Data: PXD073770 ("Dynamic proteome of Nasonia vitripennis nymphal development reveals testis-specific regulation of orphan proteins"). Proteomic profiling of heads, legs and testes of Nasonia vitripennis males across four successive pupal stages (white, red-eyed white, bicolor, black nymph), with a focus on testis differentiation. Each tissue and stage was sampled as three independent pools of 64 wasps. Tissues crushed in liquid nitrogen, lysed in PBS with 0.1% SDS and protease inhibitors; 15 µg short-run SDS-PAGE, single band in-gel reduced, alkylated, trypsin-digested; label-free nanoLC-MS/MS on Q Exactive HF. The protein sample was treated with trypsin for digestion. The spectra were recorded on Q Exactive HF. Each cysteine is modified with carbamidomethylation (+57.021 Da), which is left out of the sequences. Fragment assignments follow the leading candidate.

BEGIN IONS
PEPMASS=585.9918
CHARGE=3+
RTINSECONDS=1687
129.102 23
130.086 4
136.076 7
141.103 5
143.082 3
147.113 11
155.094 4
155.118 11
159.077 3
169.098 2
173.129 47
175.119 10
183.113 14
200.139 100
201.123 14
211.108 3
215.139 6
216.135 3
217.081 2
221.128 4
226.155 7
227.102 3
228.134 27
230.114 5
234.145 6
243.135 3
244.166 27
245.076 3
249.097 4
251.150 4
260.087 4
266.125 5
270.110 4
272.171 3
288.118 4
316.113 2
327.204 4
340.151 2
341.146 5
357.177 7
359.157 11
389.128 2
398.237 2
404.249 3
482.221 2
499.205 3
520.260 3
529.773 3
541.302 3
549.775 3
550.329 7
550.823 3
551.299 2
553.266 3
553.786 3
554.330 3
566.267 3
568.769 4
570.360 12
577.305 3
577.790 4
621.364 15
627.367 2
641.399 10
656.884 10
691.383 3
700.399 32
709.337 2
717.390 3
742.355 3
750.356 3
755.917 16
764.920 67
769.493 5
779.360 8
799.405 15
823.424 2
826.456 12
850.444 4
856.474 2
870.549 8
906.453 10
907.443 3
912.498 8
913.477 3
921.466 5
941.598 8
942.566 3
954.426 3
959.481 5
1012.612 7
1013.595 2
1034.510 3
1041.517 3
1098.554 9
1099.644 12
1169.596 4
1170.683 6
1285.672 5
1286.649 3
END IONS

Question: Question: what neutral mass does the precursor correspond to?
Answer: 1754.954 Da [(m/z − 1.00728) × 3].

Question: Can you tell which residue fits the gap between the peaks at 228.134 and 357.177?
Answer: The difference is 129.043, which corresponds to glutamate (E), residue mass 129.043.

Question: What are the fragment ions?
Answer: 129.102 -> y1-H2O+, 130.086 -> y1-NH3+, 141.103 -> internal-AP-CO, 143.082 -> internal-AA, 147.113 -> y1+, 159.077 -> internal-SA, 169.098 -> internal-AP, 200.139 -> a2+, 211.108 -> b2-NH3+, 215.139 -> internal-IE-CO, 217.081 -> internal-ES, 226.155 -> y2-H2O+, 228.134 -> b2+, 230.114 -> internal-SAA, 243.135 -> internal-IE, 244.166 -> y2+, 270.110 -> internal-ESA-H2O, 288.118 -> internal-ESA, 327.204 -> internal-PTK, 340.151 -> b3-NH3+, 357.177 -> b3+, 359.157 -> internal-ESAA, 398.237 -> internal-TKAP, 549.775 -> b12-NH3++, 550.329 -> y11++, 570.360 -> y5+, 621.364 -> y13++, 641.399 -> y6+, 656.884 -> y14++, 700.399 -> y15++, 755.917 -> y16-H2O++, 764.920 -> y16++, 769.493 -> y7+, 870.549 -> y8+, 1012.612 -> y10+, 1099.644 -> y11+, 1170.683 -> y12+

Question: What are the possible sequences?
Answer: NIESAAASAATKAPTKPK (prob. 99%)
Another precursor seems to contribute: SLSGDEAGEIGNSHAVSK (3+, m/z 586.62): 201.123 -> b2+, 234.145 -> y2+, 404.249 -> y4+, 799.405 -> y8+, 1098.554 -> y11+, 1169.596 -> y12+